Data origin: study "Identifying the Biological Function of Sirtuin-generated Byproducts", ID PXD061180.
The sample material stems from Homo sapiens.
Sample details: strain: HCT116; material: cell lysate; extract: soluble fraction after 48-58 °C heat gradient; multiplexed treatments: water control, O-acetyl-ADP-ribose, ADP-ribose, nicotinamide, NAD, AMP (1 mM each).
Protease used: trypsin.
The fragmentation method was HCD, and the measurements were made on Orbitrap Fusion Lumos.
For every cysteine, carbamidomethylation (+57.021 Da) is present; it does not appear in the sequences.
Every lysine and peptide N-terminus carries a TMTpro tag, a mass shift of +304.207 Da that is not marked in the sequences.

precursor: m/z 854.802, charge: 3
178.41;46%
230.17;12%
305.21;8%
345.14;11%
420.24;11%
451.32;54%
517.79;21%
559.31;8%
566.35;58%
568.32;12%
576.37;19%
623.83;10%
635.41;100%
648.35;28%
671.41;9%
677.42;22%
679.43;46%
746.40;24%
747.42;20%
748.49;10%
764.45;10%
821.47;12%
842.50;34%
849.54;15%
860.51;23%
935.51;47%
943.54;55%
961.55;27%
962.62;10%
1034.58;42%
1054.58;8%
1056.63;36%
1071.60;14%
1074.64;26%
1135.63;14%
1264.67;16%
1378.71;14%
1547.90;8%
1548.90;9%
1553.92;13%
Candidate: TGLTSGNVTENLQTYIDK, firm, 99%
Elemental formula: C99[13C]14H186N24[15N]4O38
Calculated monoisotopic mass: 2561.3834 Da
Explained intensity: 50%
Backbone bonds with an ion: 15 of 17
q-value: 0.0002
Assigned peaks: 451.32 y(1); 566.35 y(2); 679.43 y(3); 842.50 y(4); 943.54 y(5); 1071.60 y(6); 576.37 b(3); 677.42 b(4); 764.45 b(5); 821.47 b(6); 935.51 b(7); 1034.58 b(8); 1135.63 b(9); 1264.67 b(10); 1378.71 b(11); 1054.58 y(6)-NH3; 345.14 TEN internal; 305.21 cleaved tag